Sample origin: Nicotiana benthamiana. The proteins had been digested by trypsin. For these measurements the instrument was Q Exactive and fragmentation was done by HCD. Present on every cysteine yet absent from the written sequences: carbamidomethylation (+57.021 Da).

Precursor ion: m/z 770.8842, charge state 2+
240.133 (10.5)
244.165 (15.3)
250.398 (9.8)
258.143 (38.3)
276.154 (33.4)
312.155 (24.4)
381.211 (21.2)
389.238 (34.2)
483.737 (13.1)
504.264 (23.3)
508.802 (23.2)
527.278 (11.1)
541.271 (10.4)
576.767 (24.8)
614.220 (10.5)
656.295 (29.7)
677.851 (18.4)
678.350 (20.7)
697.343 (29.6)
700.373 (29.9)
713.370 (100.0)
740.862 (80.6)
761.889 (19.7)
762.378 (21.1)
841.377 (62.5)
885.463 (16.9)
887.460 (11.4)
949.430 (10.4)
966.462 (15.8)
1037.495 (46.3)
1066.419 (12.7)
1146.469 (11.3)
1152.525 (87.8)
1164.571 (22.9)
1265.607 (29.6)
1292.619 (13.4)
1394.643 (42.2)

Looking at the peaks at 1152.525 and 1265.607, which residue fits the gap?
A residue mass of 113.084, that of leucine or isoleucine (L/I), matches the observed gap of 113.082.

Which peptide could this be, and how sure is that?
DAPRTDNAPVDLEK
Est. probability: 0.99

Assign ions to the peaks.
{"713.370": "y(13)(2+)", "1152.525": "b(11)", "841.377": "b(8)", "1037.495": "b(10)", "1394.643": "b(13)", "258.143": "y(2)-H2O", "389.238": "y(3)", "276.154": "y(2)", "656.295": "b(6)", "1265.607": "b(12)", "576.767": "b(11)(2+)", "312.155": "internal PVD", "504.264": "y(4)", "678.350": "y(12)(2+) M+1", "677.851": "y(12)(2+)", "885.463": "y(8)", "541.271": "b(5)"}

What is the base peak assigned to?
You are looking at y(13)(2+) at m/z 713.370, which corresponds to the last 13 residues (APRTDNAPVDLEK), charge 2+.

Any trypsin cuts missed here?
1 in total, after R4.

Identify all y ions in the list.
y2, y3, y4, y8, y12 and y13.

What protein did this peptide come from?
Serine/arginine-rich splicing factor SR45 (LOC104249751, A0A1U7Z0U7, Nicotiana sylvestris), residues 200 to 213; the same sequence is also encoded elsewhere (other genes: 2).